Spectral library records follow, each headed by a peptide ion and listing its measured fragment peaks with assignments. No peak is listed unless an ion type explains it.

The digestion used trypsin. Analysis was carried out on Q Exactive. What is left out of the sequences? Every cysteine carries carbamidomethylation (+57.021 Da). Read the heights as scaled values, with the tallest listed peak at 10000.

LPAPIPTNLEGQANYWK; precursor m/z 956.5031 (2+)
136.076 Th, 1221 (imm Y)
141.102 Th, 1301 (PA-CO internal)
147.113 Th, 1288 (y1)
159.092 Th, 2469 (imm W)
169.097 Th, 3696 (PA internal)
171.113 Th, 549 (PT-CO internal)
183.149 Th, 10000 (a2)
186.087 Th, 551 (GQ internal)
199.108 Th, 556 (PT internal)
211.144 Th, 8901 (b2)
254.186 Th, 439 (a3)
264.171 Th, 1908 (b3-H2O)
266.150 Th, 2302 (PAP internal)
282.181 Th, 3875 (b3)
295.140 Th, 444 (PTN-H2O internal)
313.151 Th, 1006 (PTN internal)
316.165 Th, 516 (y2-NH3)
333.192 Th, 3088 (y2)
351.239 Th, 2322 (a4)
379.234 Th, 4600 (b4)
426.234 Th, 928 (IPTN internal)
464.323 Th, 3645 (a5)
492.318 Th, 3313 (b5)
496.256 Th, 1119 (y3)
555.277 Th, 735 (PTNLE internal)
610.298 Th, 974 (y4)
681.336 Th, 1029 (y5)
710.846 Th, 502 (y12^2+)
711.349 Th, 557 (y12^2+ iso1)
804.462 Th, 154 (b8)
809.393 Th, 301 (y6)
866.416 Th, 2395 (y7)
917.546 Th, 176 (b9)
995.458 Th, 1406 (y8)
1046.586 Th, 443 (b10)
1108.543 Th, 832 (y9)
1222.586 Th, 1003 (y10)
1231.665 Th, 304 (b12)
1306.612 Th, 161 (y11-NH3)
1323.634 Th, 651 (y11)
1402.672 Th, 471 (y12-H2O)
1403.667 Th, 1061 (y12-NH3)
1416.742 Th, 180 (b14)
1420.686 Th, 8584 (y12)
1533.764 Th, 459 (y13)
1630.823 Th, 1384 (y14)
1631.827 Th, 1779 (y14 iso1)
1701.861 Th, 944 (y15)
Reliability: very strong, 99%

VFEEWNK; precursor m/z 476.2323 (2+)
72.082 Th, 10000 (imm V)
84.045 Th, 1229 (imm E-H2O)
84.082 Th, 2612 (imm K-NH3)
102.056 Th, 1036 (imm E)
120.081 Th, 9092 (imm F)
129.103 Th, 2993 (y1-H2O)
130.086 Th, 757 (y1-NH3)
147.113 Th, 1406 (y1)
159.092 Th, 1489 (imm W)
219.150 Th, 3845 (a2)
244.129 Th, 564 (y2-NH3)
247.144 Th, 653 (b2)
249.123 Th, 287 (FE-CO internal)
259.093 Th, 679 (EE internal)
261.156 Th, 1414 (y2)
277.118 Th, 323 (FE internal)
301.130 Th, 383 (WN internal)
406.161 Th, 374 (FEE internal)
447.235 Th, 985 (y3)
558.268 Th, 242 (y4-H2O)
576.279 Th, 245 (y4)
687.311 Th, 219 (y5-H2O)
705.321 Th, 1376 (y5)
852.387 Th, 647 (y6)
Reliability: very strong, 99%